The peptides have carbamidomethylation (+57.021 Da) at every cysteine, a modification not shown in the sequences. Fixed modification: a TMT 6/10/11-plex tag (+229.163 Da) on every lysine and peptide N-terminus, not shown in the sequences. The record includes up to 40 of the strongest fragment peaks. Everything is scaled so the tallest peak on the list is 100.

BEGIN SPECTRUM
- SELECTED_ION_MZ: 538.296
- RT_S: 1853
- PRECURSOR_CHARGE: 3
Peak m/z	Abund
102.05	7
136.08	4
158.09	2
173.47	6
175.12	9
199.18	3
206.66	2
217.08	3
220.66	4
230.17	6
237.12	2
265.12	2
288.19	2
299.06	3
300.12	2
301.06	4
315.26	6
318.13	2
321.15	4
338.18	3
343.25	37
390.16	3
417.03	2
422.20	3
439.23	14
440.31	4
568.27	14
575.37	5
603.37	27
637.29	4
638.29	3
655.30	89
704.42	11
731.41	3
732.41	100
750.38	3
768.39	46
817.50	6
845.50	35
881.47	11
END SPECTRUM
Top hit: LPYEIISETYR
ID confidence: 99%
Not ruled out: n/a
Mods: only the fixed ones; Elemental formula: C72[13C]4H118N15[15N]O22; Theoretical neutral mass: 1611.8711 Da; Source protein: ATP-dependent RNA helicase (CTHT_0033080, G0S5I5); Protein positions: 513-523; Protein's organism: Chaetomium thermophilum
Fragment ions:
102.05 → imm E
136.08 → imm Y
158.09 → y1-NH3
175.12 → y1
217.08 → internal-SE
230.17 → whole tag
237.12 → internal-TY-CO
265.12 → internal-TY
300.12 → internal-SET-H2O
315.26 → a1
318.13 → internal-SET
321.15 → y2-NH3
338.18 → y2
343.25 → b1
390.16 → internal-PYE
422.20 → y3-NH3
439.23 → y3
440.31 → b2
568.27 → y4
575.37 → a3
603.37 → b3
637.29 → y5-H2O
655.30 → y5
704.42 → a4
732.41 → b4
750.38 → y6-H2O
768.39 → y6
817.50 → a5
845.50 → b5
881.47 → y7

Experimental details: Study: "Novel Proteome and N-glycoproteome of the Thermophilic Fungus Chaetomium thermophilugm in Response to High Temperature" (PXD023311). The biological source of the sample is Thermochaetoides thermophila. Experimental condition: strain: CGMCC 3.17990; material: mycelium; medium: CCM medium; time: 3 days growth; temperature: 30, 50 and 55 °C mixed in one TMT set; fraction: 8. The protease here was trypsin. Acquisition details: instrument Q Exactive Plus, fragmentation HCD.